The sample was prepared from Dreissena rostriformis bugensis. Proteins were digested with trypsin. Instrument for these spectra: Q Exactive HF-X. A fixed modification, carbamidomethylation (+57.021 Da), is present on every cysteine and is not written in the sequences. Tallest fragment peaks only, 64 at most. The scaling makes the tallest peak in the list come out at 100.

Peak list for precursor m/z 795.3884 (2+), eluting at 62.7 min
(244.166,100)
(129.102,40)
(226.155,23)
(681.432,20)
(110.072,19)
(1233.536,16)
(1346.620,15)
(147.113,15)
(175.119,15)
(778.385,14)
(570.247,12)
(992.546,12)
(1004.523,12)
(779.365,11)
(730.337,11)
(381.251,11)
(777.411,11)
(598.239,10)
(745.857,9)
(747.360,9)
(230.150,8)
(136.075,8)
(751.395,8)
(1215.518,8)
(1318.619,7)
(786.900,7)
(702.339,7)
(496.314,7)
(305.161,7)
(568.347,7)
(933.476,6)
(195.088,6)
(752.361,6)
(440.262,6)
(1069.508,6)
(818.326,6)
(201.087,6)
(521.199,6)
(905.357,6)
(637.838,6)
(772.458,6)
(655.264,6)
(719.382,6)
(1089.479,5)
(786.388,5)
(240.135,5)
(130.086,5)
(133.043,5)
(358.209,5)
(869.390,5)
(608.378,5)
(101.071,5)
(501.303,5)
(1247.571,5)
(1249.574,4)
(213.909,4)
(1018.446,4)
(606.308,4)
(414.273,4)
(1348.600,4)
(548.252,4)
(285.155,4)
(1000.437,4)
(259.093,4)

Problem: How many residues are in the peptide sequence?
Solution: Residues: 16.

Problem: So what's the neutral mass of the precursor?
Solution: 1588.762 Da [(m/z − 1.00728) × 2].

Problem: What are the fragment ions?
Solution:
147.113 y1
244.166 y2
414.273 y4
501.303 y5
772.458 y8
992.546 y10
702.339 y14 2+
745.857 y15 2+
598.239 b6
655.264 b7
818.326 b8
905.357 b9
1018.446 b10
1089.479 b11
1233.536 b13
1346.620 b14
129.102 y1-H2O
130.086 y1-NH3
226.155 y2-H2O
1000.437 b10-H2O
1215.518 b13-H2O
570.247 a6
1318.619 a14
786.388 precursor-H2O 2+
195.088 GH internal
110.072 imm. H
133.043 imm. C(cam)
136.075 imm. Y

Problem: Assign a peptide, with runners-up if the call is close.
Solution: VSCGGHGYSLASGLPK 99%

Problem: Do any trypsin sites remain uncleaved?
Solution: None were missed.

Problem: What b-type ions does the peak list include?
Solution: b6, b7, b8, b9, b10, b11, b13 and b14.